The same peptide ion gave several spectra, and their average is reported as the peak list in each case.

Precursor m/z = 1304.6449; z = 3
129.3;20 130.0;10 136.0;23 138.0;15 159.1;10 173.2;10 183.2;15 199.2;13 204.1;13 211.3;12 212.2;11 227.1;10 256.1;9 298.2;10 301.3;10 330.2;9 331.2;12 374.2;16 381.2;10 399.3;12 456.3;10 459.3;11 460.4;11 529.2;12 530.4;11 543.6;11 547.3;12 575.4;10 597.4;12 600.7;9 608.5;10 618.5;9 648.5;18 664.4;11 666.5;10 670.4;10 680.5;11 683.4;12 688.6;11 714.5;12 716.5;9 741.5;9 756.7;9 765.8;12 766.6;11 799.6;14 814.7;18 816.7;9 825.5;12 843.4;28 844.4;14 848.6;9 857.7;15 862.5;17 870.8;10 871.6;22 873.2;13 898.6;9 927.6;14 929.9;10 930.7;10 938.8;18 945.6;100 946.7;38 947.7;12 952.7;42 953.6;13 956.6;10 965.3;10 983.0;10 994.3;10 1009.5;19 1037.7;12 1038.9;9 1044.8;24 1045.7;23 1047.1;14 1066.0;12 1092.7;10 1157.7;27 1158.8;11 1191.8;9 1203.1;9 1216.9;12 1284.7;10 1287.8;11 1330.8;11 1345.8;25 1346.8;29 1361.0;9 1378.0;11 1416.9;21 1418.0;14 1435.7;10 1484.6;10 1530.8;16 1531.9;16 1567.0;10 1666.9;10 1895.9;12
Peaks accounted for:
| m/z | ion |
|---|---|
| 331.2 | y3 +IAK |
| 460.4 | y4 +E |
| 547.3 | y5 +S |
| 648.5 | y6 +T |
| 848.6 | y8 +TV |
| 945.6 | y9 +P |
| 1044.8 | y10 +V |
| 1157.7 | y11 +I |
| 1345.8 | y13 +GM |
| 1416.9 | y14 +A |
| 1666.9 | y16 +SY |
| 1191.8 | y23(2+) |
| 843.4 | b6 |
| 1530.8 | b12 |
| 814.7 | b13(2+) +P |
| 952.7 | b15(2+) +LY |
| 1037.7 | b17(2+) +IG |
| 1066.0 | b18(2+) +G |
| 1484.6 | b26(2+) |
| 927.6 | y9-H2O |
| 298.2 | b2-NH3 |
| 159.1 | Imm-W |
| 844.4 | b6 M+1 |
| 946.7 | y9 M+1 |
| 1158.8 | y11 M+1 |
| 1418.0 | y14 M+1 |
| 1531.9 | b12 M+1 |
Sequences that fit:
1. KWFDEHPEFLSNPLYIGGDSYAGMIVPTVTSEIAK: firm
Modified residues: none
Molecular formula: C181H267N41O54S
Monoisotopic mass: 3910.9128 Da
Explained intensity: 38%
Order not shown by the fragments: K1-H6, P7-N12, L14-Y15, I16-G17, S20-Y21, G23-M24, T28-V29, I33-K35

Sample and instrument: The sample was obtained from Zea mays. Which fragmentation method? HCD. MS2 resolution: low (0.5 m/z tolerance).